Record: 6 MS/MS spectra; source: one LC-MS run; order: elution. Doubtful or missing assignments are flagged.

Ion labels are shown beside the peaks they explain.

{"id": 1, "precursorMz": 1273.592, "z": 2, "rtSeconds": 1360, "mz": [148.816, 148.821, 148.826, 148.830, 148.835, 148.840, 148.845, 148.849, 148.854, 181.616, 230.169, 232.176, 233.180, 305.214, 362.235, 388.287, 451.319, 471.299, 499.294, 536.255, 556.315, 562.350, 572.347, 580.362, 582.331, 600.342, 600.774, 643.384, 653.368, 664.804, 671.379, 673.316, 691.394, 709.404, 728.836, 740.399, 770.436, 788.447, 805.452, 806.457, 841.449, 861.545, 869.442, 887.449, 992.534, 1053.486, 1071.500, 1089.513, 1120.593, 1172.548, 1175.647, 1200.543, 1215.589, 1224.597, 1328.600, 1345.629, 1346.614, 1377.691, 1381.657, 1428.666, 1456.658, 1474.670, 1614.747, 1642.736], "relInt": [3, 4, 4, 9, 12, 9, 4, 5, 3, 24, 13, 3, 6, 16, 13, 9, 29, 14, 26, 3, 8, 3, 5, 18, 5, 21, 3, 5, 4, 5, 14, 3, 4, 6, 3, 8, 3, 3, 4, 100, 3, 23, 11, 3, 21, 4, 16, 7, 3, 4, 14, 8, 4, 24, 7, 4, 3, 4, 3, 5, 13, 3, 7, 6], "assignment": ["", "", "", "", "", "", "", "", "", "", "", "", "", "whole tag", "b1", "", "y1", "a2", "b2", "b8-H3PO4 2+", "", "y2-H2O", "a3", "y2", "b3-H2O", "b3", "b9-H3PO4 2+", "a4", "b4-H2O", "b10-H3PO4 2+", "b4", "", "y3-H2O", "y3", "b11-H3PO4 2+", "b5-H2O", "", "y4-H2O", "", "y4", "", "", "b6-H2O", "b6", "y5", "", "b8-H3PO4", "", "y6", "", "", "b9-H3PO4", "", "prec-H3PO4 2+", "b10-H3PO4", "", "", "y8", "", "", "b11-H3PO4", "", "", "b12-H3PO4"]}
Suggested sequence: [+304.2071]-GHTASES[+79.9663]DEQQWPEEK[+304.2071]
Confidence in the match: 75%
Runners-up: [+304.2071]-GHTAS[+79.9663]ESDEQQWPEEK[+304.2071] (20%)
The doubt is over which residue is modified.
Precursor neutral mass: 2545.169 Da

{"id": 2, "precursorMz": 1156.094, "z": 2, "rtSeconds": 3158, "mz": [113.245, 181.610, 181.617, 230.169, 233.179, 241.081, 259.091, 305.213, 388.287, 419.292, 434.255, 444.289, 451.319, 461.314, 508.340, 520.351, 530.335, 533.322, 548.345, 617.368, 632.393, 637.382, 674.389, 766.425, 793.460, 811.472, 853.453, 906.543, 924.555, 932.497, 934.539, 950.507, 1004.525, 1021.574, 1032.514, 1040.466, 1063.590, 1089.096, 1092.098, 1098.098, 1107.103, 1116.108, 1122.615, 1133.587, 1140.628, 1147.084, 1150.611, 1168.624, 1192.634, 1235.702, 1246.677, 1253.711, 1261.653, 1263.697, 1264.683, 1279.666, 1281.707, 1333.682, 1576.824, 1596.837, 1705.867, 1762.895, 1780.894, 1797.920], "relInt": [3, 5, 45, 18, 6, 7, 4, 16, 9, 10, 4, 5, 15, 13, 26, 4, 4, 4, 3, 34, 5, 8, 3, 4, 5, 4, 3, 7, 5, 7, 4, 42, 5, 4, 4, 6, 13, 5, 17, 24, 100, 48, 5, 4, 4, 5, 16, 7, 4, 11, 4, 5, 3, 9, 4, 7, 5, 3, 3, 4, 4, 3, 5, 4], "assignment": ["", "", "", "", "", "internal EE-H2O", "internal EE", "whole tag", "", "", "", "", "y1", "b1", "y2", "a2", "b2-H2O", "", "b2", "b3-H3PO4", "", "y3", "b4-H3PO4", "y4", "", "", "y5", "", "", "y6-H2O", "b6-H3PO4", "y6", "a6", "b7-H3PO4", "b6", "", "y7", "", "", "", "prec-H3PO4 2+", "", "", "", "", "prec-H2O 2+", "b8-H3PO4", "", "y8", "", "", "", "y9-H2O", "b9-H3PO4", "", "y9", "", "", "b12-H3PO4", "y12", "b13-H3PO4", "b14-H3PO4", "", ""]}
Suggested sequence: [+304.2071]-RSS[+79.9663]GFISELPSEEGK[+304.2071]
Confidence in the match: 95%
Runners-up: [+304.2071]-RS[+79.9663]SGFISELPSEEGK[+304.2071] (5%)
The doubt is over which residue is modified.
Precursor neutral mass: 2310.173 Da | Order taken from the database: G4-I6

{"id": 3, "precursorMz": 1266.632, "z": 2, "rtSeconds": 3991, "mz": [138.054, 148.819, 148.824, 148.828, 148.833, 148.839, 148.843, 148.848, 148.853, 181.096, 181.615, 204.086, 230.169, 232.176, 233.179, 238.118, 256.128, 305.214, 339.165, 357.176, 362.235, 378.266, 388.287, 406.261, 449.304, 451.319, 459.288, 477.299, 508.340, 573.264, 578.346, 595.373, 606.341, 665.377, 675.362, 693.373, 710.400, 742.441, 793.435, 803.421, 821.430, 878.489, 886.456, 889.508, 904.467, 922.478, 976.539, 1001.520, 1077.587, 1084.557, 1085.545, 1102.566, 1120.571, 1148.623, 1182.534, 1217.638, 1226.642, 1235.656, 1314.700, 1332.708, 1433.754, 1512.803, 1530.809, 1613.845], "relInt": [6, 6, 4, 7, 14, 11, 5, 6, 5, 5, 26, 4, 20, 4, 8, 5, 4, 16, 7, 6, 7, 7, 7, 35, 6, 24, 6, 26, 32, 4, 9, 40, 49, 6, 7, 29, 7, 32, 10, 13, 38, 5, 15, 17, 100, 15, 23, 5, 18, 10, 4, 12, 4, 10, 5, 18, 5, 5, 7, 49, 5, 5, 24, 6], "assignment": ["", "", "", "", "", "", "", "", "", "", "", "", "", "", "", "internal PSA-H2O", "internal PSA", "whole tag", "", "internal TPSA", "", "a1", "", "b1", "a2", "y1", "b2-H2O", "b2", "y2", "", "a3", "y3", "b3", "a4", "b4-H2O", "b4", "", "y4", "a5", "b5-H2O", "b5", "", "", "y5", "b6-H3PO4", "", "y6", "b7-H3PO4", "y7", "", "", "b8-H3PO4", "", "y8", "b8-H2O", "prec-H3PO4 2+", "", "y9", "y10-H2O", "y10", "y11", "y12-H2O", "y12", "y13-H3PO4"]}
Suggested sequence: [+304.2071]-TAESQT[+79.9663]PTPSATSFFSGK[+304.2071]
Confidence in the match: 85%
Runners-up: [+304.2071]-TAESQTPT[+79.9663]PSATSFFSGK[+304.2071] (15%)
The doubt is over which residue is modified.
Precursor neutral mass: 2531.249 Da | Order taken from the database: none

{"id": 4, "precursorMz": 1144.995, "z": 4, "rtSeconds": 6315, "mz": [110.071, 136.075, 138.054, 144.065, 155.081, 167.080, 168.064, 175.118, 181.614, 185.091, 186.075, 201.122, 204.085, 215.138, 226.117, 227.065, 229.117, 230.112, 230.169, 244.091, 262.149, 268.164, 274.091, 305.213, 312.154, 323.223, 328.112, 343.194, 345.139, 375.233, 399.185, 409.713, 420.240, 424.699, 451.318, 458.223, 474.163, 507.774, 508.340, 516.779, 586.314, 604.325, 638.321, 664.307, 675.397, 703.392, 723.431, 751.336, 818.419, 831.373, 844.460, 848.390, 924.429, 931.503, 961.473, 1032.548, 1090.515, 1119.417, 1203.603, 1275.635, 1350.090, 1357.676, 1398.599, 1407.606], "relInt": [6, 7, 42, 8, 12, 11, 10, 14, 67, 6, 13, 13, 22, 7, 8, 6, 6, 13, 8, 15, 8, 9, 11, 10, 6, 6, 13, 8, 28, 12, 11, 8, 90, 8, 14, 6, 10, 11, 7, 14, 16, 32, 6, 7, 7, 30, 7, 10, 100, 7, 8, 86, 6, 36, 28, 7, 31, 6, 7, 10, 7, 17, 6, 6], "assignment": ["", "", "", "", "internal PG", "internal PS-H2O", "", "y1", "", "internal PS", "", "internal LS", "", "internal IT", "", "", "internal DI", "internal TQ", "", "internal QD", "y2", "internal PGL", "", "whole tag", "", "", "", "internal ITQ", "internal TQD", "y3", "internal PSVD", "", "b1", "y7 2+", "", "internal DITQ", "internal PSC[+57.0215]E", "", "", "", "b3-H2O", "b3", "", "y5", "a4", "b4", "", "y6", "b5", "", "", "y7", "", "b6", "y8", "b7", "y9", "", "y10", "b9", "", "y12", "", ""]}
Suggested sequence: [+304.2071]-DPSVDITQDLVDESEEERFDDM[+15.9949]S[+79.9663]S[+79.9663]PGLELPSC[+57.0215]ELSR
Confidence in the match: 50%
Runners-up: [+304.2071]-DPSVDITQDLVDES[+79.9663]EEERFDDM[+15.9949]SS[+79.9663]PGLELPSC[+57.0215]ELSR (30%); [+304.2071]-DPSVDITQDLVDES[+79.9663]EEERFDDM[+15.9949]S[+79.9663]SPGLELPSC[+57.0215]ELSR (10%)
The doubt is over which residue is modified.
Precursor neutral mass: 4575.951 Da

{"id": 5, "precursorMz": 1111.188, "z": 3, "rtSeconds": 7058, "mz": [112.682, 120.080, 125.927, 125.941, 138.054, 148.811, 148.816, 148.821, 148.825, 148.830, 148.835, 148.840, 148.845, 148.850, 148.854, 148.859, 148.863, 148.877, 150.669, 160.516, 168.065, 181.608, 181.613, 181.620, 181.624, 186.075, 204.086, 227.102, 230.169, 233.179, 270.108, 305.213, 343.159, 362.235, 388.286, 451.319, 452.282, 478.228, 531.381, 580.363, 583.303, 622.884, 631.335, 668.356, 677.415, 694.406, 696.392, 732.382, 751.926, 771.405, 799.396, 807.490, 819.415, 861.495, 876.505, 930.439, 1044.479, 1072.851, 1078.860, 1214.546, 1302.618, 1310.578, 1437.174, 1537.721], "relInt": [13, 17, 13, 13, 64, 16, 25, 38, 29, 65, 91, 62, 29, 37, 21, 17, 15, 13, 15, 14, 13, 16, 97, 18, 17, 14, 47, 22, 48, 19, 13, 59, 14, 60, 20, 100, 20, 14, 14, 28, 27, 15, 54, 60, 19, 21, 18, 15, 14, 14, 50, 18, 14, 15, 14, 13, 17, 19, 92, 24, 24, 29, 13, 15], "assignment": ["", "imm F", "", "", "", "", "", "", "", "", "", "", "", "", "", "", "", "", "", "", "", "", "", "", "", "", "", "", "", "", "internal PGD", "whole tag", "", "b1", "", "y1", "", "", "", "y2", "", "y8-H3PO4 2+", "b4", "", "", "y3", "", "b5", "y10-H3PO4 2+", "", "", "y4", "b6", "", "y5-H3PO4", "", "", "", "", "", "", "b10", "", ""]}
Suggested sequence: [+304.2071]-GPGDTSNFDDYEEEEIRVS[+79.9663]INEK[+304.2071]
Confidence in the match: 98%
Runners-up: none in contention
Precursor neutral mass: 3330.542 Da | Order taken from the database: P2-D4, N7-D10, Y11-S19

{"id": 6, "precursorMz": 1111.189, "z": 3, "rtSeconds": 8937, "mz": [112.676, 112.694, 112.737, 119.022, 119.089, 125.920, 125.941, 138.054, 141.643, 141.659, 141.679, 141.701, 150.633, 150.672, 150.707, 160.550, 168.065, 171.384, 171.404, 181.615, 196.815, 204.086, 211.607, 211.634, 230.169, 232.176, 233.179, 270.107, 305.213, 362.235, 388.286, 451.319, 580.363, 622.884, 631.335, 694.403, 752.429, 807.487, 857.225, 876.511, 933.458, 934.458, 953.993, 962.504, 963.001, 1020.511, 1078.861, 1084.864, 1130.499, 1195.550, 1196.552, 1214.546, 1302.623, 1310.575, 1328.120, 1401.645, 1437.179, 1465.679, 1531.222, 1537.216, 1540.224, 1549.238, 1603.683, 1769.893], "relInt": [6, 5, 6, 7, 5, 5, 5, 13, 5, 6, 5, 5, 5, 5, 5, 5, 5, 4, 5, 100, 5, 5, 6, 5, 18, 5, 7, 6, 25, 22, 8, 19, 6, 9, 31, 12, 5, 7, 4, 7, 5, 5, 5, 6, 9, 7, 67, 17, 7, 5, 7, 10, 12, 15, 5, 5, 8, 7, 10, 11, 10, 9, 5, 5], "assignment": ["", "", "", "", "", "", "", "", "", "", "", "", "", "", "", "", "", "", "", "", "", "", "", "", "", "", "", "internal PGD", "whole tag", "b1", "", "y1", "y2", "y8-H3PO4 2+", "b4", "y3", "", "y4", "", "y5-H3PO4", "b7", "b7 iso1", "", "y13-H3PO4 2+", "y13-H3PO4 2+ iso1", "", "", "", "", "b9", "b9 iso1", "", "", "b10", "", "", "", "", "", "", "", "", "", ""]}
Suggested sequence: [+304.2071]-GPGDTSNFDDYEEEEIRVS[+79.9663]INEK[+304.2071]
Confidence in the match: 98%
Runners-up: none in contention
Precursor neutral mass: 3330.545 Da | Order taken from the database: P2-D4, T5-N7, F8-D9, Y11-S19

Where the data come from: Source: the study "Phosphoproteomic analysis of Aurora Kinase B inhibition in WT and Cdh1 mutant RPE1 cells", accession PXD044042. Species of origin: Homo sapiens. Sample conditions: strain: RPE1; material: cells; tmt mix: wild type and Cdh1 mutant, barasertib and untreated. Protease: trypsin. Instrument: Orbitrap Eclipse, HCD.